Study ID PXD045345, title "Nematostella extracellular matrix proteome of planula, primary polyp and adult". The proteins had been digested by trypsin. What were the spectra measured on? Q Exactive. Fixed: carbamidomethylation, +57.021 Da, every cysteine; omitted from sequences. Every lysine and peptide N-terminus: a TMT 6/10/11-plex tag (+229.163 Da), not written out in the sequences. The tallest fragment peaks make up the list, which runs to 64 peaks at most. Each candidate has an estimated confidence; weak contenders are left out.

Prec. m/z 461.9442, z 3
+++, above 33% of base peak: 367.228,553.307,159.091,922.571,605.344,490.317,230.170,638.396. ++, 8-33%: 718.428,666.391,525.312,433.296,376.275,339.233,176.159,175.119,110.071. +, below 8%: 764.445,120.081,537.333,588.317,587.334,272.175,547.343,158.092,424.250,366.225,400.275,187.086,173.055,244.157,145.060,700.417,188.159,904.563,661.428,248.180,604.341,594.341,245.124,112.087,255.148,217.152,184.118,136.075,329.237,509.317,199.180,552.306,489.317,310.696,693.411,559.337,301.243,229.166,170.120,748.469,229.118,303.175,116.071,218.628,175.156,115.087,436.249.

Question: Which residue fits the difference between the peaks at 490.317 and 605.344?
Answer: They sit 115.027 apart, and that matches asparagine (N) with deamidation (residue mass 115.027).

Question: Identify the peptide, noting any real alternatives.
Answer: HWILN(deam)GGK [very strong, 99%]

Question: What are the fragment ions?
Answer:
- 376.275: y1
- 433.296: y2
- 217.152: y2++
- 490.317: y3
- 605.344: y4
- 303.175: y4++
- 718.428: y5
- 367.228: b1
- 184.118: b1++
- 553.307: b2
- 666.391: b3
- 587.334: y4-H2O
- 588.317: y4-NH3
- 339.233: a1
- 525.312: a2
- 638.396: a3
- 145.060: int N(deam)G-CO
- 173.055: int N(deam)G
- 229.118: int LN(deam)
- 110.071: imm(H)
- 159.091: imm(W)
- 230.170: cleaved tag

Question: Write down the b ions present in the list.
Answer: b1, b2 and b3.

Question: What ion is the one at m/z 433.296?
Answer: m/z 433.296 = y2; the last 2 residues (GK), charge 1+.

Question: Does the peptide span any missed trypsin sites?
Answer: None were missed.

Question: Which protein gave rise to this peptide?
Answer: Very long-chain specific acyl-CoA dehydrogenase, mitochondrial (NEMVEDRAFT_v1g226991, A7SA87), residues 166 to 173.